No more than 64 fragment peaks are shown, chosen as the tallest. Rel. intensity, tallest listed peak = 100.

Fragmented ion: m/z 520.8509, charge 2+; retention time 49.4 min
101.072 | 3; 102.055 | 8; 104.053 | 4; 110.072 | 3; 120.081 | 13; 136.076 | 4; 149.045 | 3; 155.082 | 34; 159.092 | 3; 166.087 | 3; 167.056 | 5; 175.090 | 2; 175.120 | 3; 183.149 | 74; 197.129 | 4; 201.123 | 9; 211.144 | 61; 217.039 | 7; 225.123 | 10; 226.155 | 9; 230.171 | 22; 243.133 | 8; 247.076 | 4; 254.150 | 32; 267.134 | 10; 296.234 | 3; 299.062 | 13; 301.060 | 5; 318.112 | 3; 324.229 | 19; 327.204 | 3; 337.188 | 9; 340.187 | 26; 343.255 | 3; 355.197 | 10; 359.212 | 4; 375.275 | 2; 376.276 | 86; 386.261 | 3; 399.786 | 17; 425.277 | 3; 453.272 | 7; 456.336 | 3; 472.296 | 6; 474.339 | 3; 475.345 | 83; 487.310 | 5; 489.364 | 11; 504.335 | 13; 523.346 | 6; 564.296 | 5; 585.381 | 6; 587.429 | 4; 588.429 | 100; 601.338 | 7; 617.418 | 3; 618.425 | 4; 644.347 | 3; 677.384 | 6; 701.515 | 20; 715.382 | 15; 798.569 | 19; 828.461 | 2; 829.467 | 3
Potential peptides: {"[+42.0106]-SLPIIVK[+229.1629]": "99%"}
Mods: acetylation on the N-terminus and a TMT 6/10/11-plex tag on K7
Formula: C47[13C]4H90N9[15N]O12
Matched intensity: 64%
Protein match: Ubiquitin-like domain-containing CTD phosphatase 1 (Ublcp1, Q5FWT7)
Organism: Rattus norvegicus
Residues whose order the peaks leave open: S1-L2
Fragment matches:
102.06 a1
183.15 int LP-CO
211.14 int LP
225.12 b2-H2O
230.17 intact tag
243.13 b2
324.23 int LPI
340.19 b3
376.28 y1
399.79 y5++
425.28 a4
453.27 b4
475.35 y2
588.43 y3
701.52 y4
798.57 y5

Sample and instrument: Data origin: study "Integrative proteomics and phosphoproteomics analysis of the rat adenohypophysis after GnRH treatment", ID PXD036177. Organism(s): Rattus norvegicus. Cleavage enzyme: trypsin. The spectra come from Q Exactive HF, and fragmentation was by HCD.